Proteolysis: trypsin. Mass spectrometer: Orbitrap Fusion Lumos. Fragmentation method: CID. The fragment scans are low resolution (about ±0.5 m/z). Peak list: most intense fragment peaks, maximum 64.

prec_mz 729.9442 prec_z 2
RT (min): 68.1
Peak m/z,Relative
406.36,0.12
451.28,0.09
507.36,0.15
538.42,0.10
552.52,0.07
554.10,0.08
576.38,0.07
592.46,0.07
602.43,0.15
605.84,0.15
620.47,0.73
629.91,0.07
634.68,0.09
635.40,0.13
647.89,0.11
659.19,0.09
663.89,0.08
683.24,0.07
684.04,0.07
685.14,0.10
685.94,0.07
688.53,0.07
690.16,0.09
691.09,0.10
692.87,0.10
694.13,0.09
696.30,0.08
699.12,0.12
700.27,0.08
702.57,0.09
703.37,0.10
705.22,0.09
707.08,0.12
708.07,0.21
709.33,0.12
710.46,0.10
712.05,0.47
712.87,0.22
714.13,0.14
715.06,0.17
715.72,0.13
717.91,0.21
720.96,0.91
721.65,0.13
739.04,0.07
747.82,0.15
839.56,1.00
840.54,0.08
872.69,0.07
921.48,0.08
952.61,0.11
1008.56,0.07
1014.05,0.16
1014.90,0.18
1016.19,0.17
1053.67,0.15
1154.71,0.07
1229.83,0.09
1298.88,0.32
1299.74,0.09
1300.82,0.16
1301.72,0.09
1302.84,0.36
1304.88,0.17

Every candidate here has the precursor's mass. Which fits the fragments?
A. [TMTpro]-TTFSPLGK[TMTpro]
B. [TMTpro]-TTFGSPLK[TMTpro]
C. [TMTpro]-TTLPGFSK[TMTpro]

Choice C ([TMTpro]-TTLPGFSK[TMTpro]). Matches among the b and y ions: 6 for A, 6 for B and 12 for C.

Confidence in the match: 0.99
Assigned peaks: b1 = 406.36, y1 = 451.28, b2 = 507.36, y2 = 538.42, a3 = 592.46, b3-H2O = 602.43, b3 = 620.47, precursor-H2O++ = 720.96, y5 = 839.56, y5 isotope = 840.54, b6 = 921.48, y6 = 952.61, b7 = 1008.56, y7 = 1053.67